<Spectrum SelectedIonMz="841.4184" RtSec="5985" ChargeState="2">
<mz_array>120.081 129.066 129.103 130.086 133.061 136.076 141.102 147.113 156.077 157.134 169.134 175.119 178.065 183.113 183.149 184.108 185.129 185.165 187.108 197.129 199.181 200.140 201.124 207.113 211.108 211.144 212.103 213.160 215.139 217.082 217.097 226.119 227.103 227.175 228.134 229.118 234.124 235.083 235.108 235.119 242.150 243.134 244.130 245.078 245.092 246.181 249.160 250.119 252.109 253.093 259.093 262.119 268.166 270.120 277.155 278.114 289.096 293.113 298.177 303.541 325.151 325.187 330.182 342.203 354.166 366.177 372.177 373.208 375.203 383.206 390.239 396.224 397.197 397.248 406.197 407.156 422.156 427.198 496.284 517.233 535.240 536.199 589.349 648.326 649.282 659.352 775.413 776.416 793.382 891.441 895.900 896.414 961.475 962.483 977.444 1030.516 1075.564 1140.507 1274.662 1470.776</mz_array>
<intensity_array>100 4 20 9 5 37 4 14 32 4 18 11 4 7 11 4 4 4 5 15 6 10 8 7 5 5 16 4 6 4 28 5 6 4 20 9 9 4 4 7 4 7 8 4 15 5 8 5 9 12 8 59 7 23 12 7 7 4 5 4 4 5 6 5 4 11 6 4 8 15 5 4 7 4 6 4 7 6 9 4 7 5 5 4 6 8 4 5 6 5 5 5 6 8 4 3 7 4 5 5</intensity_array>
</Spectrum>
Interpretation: FNLNYEEIYILNH (0.99)
PTMs: none; Protein match: HTH-type transcriptional regulator SarR (sarR, Q7A2M3); Taxon: Staphylococcus aureus; Measured neutral mass: 1680.822 Da; Termini: one end was not made by the enzyme
Annotation: y1 = 156.077, y2 = 270.120, y3 = 383.206, y4 = 496.284, y5 = 659.352, y8 = 1030.516, b2 = 262.119, b3 = 375.203, y2-H2O = 252.109, y2-NH3 = 253.093, y3-NH3 = 366.177, b2-NH3 = 245.092, a2 = 234.124, int EEI-H2O = 354.166, int EEI = 372.177, int IYI = 390.239, int EIY = 406.197, int NYE = 407.156, int YEE = 422.156, int YEEI = 535.240, int NYEE = 536.199, imm. F = 120.081, imm. Y = 136.076

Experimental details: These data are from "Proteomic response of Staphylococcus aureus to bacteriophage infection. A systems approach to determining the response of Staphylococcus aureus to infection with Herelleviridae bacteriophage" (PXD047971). Species of origin: Staphylococcus aureus. Sample details: strain: SA191REV (sequence type 239); material: cells; medium: LB. The protease here was trypsin. Source instrument: Q Exactive HF.